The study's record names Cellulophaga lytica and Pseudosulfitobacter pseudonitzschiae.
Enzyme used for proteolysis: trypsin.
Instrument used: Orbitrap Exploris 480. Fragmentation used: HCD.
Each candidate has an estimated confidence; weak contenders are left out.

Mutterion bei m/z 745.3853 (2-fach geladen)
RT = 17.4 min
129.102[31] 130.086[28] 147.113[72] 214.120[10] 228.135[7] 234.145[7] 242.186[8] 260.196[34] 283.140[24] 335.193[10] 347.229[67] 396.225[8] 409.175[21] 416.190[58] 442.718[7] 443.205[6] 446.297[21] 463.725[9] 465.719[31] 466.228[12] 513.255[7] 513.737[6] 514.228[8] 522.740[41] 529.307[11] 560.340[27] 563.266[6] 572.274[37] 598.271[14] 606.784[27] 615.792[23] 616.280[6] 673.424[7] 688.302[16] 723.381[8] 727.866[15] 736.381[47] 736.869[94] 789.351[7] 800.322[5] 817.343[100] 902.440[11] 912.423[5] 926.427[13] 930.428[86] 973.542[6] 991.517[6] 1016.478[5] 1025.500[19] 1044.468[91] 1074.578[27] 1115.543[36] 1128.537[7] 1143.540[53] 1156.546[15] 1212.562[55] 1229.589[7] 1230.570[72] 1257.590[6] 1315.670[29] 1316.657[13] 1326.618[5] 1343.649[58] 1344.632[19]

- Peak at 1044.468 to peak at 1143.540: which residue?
  It works out to 99.072, which fits valine (V) (residue mass 99.068).

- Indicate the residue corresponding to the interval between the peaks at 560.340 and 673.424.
  Gap of 113.084 observed, consistent with residue mass 113.084 for leucine or isoleucine (L/I).

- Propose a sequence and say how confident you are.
  RGSDTGNEINVSIK (almost certain, 99%)

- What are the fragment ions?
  [(147.113, "y_1+"), (260.196, "y_2+"), (347.229, "y_3+"), (446.297, "y_4+"), (560.340, "y_5+"), (673.424, "y_6+"), (1074.578, "y_10+"), (416.190, "b_4+"), (688.302, "b_7+"), (817.343, "b_8+"), (409.175, "b_8++"), (930.428, "b_9+"), (465.719, "b_9++"), (1044.468, "b_10+"), (522.740, "b_10++"), (1143.540, "b_11+"), (572.274, "b_11++"), (1230.570, "b_12+"), (615.792, "b_12++"), (1343.649, "b_13+"), (129.102, "y_1-H2O+"), (130.086, "y_1-NH3+"), (242.186, "y_2-H2O+"), (800.322, "b_8-NH3+"), (912.423, "b_9-H2O+"), (513.737, "b_10-H2O++"), (514.228, "b_10-NH3++"), (563.266, "b_11-H2O++"), (1212.562, "b_12-H2O+"), (606.784, "b_12-H2O++"), (1326.618, "b_13-NH3+"), (789.351, "a_8+"), (1016.478, "a_10+"), (1115.543, "a_11+"), (736.381, "precursor-H2O++"), (736.869, "precursor-NH3++"), (214.120, "NV internal"), (228.135, "IN internal")]
Probable second peptide in the scan: NNDRPISEVMTSK, charge 2, m/z 745.87; its peaks: y_2+ 234.145, y_3+ 335.193, b_8+ 926.427, y_9+ 991.517, b_9+ 1025.500, b_10+ 1156.546, b_11+ 1257.590